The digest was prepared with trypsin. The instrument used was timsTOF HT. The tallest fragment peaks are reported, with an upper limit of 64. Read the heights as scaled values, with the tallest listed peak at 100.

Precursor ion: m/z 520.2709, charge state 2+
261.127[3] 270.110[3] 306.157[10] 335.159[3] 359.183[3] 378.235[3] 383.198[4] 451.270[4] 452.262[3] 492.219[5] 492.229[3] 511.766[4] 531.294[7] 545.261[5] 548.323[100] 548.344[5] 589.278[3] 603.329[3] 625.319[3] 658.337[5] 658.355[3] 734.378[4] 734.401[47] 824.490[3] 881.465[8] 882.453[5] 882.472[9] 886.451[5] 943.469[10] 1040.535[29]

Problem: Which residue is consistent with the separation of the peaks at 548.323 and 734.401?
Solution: Measured gap 186.078 versus residue mass 186.079: a match to tryptophan (W).

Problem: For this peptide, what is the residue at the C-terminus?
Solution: Arginine, symbol R.

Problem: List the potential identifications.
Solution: SAFWPYLR 98%

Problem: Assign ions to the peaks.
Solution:
451.270 y3
548.323 y4
734.401 y5
881.465 y6
492.229 b4
589.278 b5
531.294 y4-NH3
359.183 y5-NH3^2
511.766 precursor-NH3^2
261.127 internal PY
882.472 y6 13C

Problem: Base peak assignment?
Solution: m/z 548.323, ion y4, the last 4 residues (PYLR), charge 1+.

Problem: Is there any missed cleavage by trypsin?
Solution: Count: 0.